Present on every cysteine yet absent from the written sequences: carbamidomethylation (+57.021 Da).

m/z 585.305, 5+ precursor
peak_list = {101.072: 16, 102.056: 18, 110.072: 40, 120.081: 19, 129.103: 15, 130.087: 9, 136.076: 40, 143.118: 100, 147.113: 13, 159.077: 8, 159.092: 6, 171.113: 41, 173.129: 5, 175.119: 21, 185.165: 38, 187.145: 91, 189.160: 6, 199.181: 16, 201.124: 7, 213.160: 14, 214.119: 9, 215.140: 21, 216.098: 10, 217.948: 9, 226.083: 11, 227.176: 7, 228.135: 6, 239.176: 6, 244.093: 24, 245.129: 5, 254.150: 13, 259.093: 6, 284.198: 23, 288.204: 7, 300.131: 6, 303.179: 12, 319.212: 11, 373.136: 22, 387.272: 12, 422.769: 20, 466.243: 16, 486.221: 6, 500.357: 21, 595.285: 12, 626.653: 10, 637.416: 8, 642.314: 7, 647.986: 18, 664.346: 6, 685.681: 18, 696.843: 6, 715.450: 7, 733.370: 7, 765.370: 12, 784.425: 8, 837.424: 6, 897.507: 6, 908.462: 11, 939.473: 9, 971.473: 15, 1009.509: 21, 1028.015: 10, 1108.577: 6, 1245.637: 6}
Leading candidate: GLLVNEEILGNQIHM[Oxidation]HVTAK[GG]EYGAR, 0.99
Modifications: oxidation on M15 and a diglycine remnant of ubiquitin on K20 | Calculated mass: 2921.4818 Da | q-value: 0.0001 | Protein match: Translation initiation factor eIF2B subunit epsilon (EIF2B5, Q13144) | Protein positions: 275-299 | Observed mass: 2921.489 Da
Matched peaks: y(1) +R (175.12), y(3) +GA (303.18), y(4) +Y (466.24), y(5) +E (595.29), y(6) +K[GG] (837.42), y(7) +A (908.46), y(8) +T (1009.51), y(9) +V (1108.58), y(10) +H (1245.64), y(11)++ +M[Oxidation] (696.84), y(12)++ +H (765.37), y(16)++ (971.47), y(16)+++ (647.99), y(17)++ +L (1028.02), y(17)+++ (685.68), b(2) +GL (171.11), b(3) +L (284.20), y(12)-CH4SO++ (733.37), y(16)-CH4SO++ (939.47), a(2) (143.12), int(VT-CO) (173.13), int(LV-CO) (185.17), int(LL-CO) (199.18), int(VT) (201.12), int(LV) (213.16), int(VN) (214.12), int(NE-CO) (216.10), int(NE-H2O) (226.08), int(LL) (227.18), int(NE) (244.09), int(EE) (259.09), int(GNQ) (300.13), int(NEE) (373.14), int(NEEI) (486.22), imm(Q) (101.07), imm(E) (102.06), imm(H) (110.07), imm(Y) (136.08)

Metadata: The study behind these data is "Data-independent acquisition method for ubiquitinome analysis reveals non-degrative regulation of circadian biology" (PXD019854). The sample under study is from Homo sapiens. Sample details: strain: U2OS; material: cells; treatment: MG132 (proteasome inhibitor); dose: 10 µM; time: 4 h; medium: DMEM with 10% fetal bovine serum; extract: diGly (K-ε-GG) antibody enrichment; fraction: pool P2. Digest: trypsin. MS/MS on Q Exactive, fragmentation by HCD.